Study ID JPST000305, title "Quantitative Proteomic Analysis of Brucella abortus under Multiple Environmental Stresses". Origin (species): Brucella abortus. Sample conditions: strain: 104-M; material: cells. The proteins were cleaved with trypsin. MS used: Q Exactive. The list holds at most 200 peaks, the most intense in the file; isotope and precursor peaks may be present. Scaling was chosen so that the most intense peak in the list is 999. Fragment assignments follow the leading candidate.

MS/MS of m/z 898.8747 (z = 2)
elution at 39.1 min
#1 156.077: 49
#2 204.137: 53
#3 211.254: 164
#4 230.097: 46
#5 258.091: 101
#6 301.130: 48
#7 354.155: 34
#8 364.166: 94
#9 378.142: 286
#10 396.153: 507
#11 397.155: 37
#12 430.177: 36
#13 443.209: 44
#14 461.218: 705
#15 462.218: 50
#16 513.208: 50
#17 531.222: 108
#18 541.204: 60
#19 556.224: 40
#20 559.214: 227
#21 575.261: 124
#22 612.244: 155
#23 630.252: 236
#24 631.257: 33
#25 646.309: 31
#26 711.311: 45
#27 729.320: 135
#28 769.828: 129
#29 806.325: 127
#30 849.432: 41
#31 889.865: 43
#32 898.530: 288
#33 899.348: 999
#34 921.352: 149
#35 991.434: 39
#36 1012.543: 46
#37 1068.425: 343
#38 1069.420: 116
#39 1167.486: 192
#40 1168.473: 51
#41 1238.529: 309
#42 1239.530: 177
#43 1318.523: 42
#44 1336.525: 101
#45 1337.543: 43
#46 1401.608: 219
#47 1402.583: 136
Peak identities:
204.14: y_2
364.17: y_3
461.22: y_4
575.26: y_5
806.33: y_7
921.35: y_8
1068.43: y_9
1167.49: y_10
1238.53: y_11
1401.61: y_12
769.83: y_13^2
396.15: b_3
559.21: b_4
630.25: b_5
729.32: b_6
1336.53: b_11
443.21: y_4-H2O
378.14: b_3-H2O
541.20: b_4-H2O
612.24: b_5-H2O
711.31: b_6-H2O
1318.52: b_11-H2O
531.22: a_4
889.87: prec-H2O^2
230.10: internal-PC[+57.0215]-CO
258.09: internal-PC[+57.0215]
301.13: internal-HY
397.16: b_3 isotope
462.22: y_4 isotope
631.26: b_5 isotope
1069.42: y_9 isotope
1239.53: y_11 isotope
First choice: EEHYAVFDC[+57.0215]ANPC[+57.0215]GK
Assignment confidence: 0.99
PTMs: carbamidomethylation on C9 and carbamidomethylation on C13
Calculated mass: 1795.7294 Da
Mass error: +3.0 ppm
Backbone bonds with an ion: 11 of 14
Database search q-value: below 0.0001
Organism: Brucella abortus
Measured neutral mass: 1795.735 Da
Stretches of unproven order: C9-A10, G14-K15